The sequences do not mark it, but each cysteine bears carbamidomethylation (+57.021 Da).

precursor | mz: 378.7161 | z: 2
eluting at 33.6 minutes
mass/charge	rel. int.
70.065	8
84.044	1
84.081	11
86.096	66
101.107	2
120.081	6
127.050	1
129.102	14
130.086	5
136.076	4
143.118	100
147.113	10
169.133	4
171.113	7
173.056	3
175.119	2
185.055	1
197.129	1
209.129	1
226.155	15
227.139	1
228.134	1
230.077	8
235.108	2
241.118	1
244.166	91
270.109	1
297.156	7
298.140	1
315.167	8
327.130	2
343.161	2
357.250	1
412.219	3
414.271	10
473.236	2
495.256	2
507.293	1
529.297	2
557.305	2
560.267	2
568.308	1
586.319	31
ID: GLGDGLPK [almost certain, 99%]
Modifications: none | Chemical formula: C33H57N9O11 | Precursor error: -0.1 ppm | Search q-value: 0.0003 | Protein: Mitochondrial phosphate carrier protein 3 (KIW84_033143, A0A9D5AZK3) | Residues: 206-213 | Organism: Pisum sativum | Residues the ladder does not order: G1-L2
Identified fragments: 143.118 a2, 244.166 y2, 86.096 imm. L/I, 586.319 y6, 226.155 y2-H2O, 129.102 y1-H2O, 84.081 imm. K-NH3, 414.271 y4, 147.113 y1, 315.167 a4, 70.065 imm. P, 230.077 int GDG, 171.113 b2, 130.086 y1-NH3, 173.056 int GD, 529.297 y5, 343.161 b4, 495.256 b6-H2O, 101.107 imm. K, 568.308 y6-H2O, 227.139 y2-NH3, 228.134 b3, 357.250 y3

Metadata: Species sampled: Lathyrus oleraceus. Experimental condition: material: chloroplast membrane fraction; extract: sucrose gradient membrane fraction, in-gel tryptic digest. Protease: trypsin. What were the spectra measured on? Orbitrap Eclipse.